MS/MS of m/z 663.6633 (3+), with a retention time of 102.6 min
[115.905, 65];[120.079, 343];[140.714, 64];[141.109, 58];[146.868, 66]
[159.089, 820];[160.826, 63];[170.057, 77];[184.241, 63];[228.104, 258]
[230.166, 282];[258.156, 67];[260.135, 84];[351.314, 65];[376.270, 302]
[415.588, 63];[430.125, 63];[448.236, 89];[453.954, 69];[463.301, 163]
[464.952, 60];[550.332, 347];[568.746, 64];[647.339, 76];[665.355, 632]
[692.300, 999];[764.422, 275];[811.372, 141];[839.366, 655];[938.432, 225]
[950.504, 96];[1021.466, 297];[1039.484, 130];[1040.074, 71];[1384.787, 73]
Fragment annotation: y1 +K[TMT6plex] = 376.270, y2 +S = 463.301, y3 +S = 550.332, y4 +D = 665.355, y5 +V = 764.422, y6 +W = 950.504, b2 +[TMT6plex]-SM = 448.236, b4 +ED = 692.300, b5 +F = 839.366, b6 +V = 938.432, b7 +T = 1039.484, b7-H2O = 1021.466, a5 = 811.372, Imm-F = 120.079, Imm-W = 159.089, intact tag = 230.166
Peptide: [TMT6plex]-SMEDFVTWVDSSK[TMT6plex], probability 0.99
Intensity explained: 80%
Bond coverage: 10 of 12
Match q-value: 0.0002
From protein: U3 small nucleolar ribonucleoprotein protein IMP3 (Imp3, Q921Y2)
Taxon: Mus musculus

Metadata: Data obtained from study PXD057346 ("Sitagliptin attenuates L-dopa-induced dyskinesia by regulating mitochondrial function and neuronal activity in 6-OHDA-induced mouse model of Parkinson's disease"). The sample was sourced from Mus musculus. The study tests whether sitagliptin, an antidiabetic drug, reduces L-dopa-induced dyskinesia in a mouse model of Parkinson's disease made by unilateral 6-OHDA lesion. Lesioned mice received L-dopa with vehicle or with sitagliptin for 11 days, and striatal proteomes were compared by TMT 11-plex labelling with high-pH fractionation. Sample conditions: run type: fraction series; material: striatum; mixed conditions: vehicle + L-dopa and sitagliptin + L-dopa; fraction: fraction 05. Proteins were digested with trypsin. Acquisition: HCD on Orbitrap Exploris 240.